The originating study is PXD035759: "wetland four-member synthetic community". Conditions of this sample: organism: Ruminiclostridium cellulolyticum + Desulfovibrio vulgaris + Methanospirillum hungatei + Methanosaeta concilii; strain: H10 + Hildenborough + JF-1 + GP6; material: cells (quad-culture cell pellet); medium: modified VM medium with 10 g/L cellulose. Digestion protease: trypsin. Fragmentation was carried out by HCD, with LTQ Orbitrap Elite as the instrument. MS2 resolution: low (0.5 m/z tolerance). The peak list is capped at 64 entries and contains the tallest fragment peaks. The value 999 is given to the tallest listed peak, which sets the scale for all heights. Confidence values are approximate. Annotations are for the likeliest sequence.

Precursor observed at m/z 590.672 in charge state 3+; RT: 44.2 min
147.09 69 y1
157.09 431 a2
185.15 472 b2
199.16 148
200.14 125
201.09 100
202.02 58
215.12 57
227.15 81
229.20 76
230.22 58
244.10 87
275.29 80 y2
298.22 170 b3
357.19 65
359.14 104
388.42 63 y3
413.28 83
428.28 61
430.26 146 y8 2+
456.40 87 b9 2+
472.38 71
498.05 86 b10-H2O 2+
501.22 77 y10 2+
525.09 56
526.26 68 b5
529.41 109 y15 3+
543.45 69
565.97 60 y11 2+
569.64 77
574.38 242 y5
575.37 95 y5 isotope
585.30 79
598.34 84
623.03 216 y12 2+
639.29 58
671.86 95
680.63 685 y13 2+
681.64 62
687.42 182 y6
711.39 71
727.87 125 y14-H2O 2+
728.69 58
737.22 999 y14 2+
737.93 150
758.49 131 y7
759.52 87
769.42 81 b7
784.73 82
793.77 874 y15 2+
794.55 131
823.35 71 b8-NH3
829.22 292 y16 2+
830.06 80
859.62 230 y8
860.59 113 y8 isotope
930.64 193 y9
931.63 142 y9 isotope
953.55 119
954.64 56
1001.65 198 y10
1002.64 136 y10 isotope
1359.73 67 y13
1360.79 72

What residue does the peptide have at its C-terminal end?
Lysine, K.

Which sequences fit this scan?
- LAILDNEAATAIGEIKK - 0.99

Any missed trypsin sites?
Uncut after K16; total 1.

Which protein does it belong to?
4-hydroxy-3-methylbut-2-en-1-yl diphosphate synthase (flavodoxin) (ispG, B8I6E1, Ruminiclostridium cellulolyticum), residues 59 to 75.